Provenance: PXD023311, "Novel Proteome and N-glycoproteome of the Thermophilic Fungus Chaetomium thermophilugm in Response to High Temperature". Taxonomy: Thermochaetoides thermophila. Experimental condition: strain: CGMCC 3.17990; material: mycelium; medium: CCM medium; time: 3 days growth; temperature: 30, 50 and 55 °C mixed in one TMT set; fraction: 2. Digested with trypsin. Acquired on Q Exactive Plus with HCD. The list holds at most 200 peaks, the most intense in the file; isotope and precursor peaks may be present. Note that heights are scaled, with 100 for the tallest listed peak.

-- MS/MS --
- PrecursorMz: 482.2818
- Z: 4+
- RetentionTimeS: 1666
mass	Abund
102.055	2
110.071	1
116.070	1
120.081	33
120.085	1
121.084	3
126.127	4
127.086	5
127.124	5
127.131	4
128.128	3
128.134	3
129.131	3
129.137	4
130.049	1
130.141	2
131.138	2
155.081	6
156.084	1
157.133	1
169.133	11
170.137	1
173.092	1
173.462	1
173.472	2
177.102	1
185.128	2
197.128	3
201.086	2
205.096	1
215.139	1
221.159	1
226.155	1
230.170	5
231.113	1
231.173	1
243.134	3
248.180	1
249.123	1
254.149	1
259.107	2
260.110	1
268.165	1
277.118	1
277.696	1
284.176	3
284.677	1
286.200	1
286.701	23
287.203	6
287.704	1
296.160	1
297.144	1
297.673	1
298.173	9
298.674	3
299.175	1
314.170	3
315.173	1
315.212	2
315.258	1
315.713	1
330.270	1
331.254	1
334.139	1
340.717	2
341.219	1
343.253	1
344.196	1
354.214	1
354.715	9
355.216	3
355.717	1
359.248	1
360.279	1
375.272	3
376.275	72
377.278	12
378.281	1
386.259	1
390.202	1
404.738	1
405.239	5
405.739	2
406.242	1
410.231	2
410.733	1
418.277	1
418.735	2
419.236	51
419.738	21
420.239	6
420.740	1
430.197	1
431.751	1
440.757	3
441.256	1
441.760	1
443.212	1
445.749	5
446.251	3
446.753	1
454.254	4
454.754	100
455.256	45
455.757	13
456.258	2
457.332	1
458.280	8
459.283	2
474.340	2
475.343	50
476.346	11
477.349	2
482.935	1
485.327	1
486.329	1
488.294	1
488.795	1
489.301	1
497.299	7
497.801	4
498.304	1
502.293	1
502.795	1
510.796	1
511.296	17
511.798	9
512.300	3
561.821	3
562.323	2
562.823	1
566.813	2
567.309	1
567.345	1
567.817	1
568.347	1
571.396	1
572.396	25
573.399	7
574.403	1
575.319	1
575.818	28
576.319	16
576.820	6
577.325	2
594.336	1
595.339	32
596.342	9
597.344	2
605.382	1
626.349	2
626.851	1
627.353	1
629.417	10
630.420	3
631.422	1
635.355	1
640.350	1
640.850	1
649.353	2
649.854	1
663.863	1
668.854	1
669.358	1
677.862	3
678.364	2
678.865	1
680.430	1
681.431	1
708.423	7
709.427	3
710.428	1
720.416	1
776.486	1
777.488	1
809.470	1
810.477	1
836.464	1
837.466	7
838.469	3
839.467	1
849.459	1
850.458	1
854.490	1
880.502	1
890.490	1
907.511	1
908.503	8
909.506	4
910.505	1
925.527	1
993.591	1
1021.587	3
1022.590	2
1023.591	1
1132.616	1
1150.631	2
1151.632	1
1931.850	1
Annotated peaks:
376.275  y1
475.343  y2
572.396  y3
286.701  y3^2
629.417  y4
315.212  y4^2
776.486  y5
343.253  b1
458.280  b2
595.339  b3
298.173  b3^2
708.423  b4
354.715  b4^2
837.466  b5
419.236  b5^2
908.503  b6
454.754  b6^2
1021.587  b7
511.296  b7^2
1150.631  b8
575.818  b8^2
649.353  b9^2
677.862  b10^2
359.248  y1-NH3
457.332  y2-H2O
410.231  b5-H2O^2
890.490  b6-H2O
445.749  b6-H2O^2
502.293  b7-H2O^2
1132.616  b8-H2O
566.813  b8-H2O^2
640.350  b9-H2O^2
668.854  b10-H2O^2
315.258  a1
567.345  a3
680.430  a4
809.470  a5
880.502  a6
993.591  a7
127.086  int GP-CO
155.081  int GP
157.133  int AL-CO
169.133  int PV-CO
173.092  int EA-CO
177.102  int FG-CO
185.128  int AL
197.128  int PV
201.086  int EA
205.096  int FG
215.139  int IE-CO
243.134  int IE
249.123  int EF-CO
254.149  int GPV
259.107  int EF-H2O
277.118  int EF
296.160  int IEA-H2O
314.170  int IEA
334.139  int EFG
390.202  int LEF
443.212  int EALE
102.055  imm(E)
110.071  imm(H)
120.081  imm(F)
230.170  whole tag
126.127  reporter ion
127.124  reporter ion
127.131  reporter ion
128.128  reporter ion
128.134  reporter ion
129.131  reporter ion
129.137  reporter ion
130.141  reporter ion
131.138  reporter ion
121.084  imm(F)+i
156.084  int GP+i
170.137  int PV-CO+i
231.173  whole tag+i
260.110  int EF-H2O+i
287.203  y3^2+i
287.704  y3^2+2i
298.674  b3^2+i
299.175  b3^2+2i
315.173  int IEA+i
315.713  y4^2+i
355.216  b4^2+i
355.717  b4^2+2i
377.278  y1+i
378.281  y1+2i
410.733  b5-H2O^2+i
419.738  b5^2+i
420.239  b5^2+2i
420.740  b5^2+3i
446.251  b6-H2O^2+i
446.753  b6-H2O^2+2i
455.256  b6^2+i
455.757  b6^2+2i
456.258  b6^2+3i
459.283  b2+i
476.346  y2+i
477.349  y2+2i
502.795  b7-H2O^2+i
511.798  b7^2+i
512.300  b7^2+2i
568.347  a3+i
573.399  y3+i
574.403  y3+2i
576.319  b8^2+i
576.820  b8^2+2i
577.325  b8^2+3i
596.342  b3+i
597.344  b3+2i
630.420  y4+i
631.422  y4+2i
640.850  b9-H2O^2+i
649.854  b9^2+i
669.358  b10-H2O^2+i
678.364  b10^2+i
678.865  b10^2+2i
681.431  a4+i
709.427  b4+i
710.428  b4+2i
777.488  y5+i
810.477  a5+i
838.469  b5+i
839.467  b5+2i
909.506  b6+i
910.505  b6+2i
1022.590  b7+i
1023.591  b7+2i
1151.632  b8+i
Candidates, best first:
1) (tmt)-LDHIEALEFGPVK(tmt) (99%)
Modifications: a TMT 6/10/11-plex tag on the N-terminus and a TMT 6/10/11-plex tag on K13 | Formula: C84[13C]8H146N18[15N]2O24 | Calculated mass: 1925.1028 Da | Precursor mass error: -2.4 ppm | Backbone bonds with an ion: 12 of 12 | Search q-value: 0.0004 | Protein match: Alanine--tRNA ligase (ALA1, G0SF58) | Species: Chaetomium thermophilum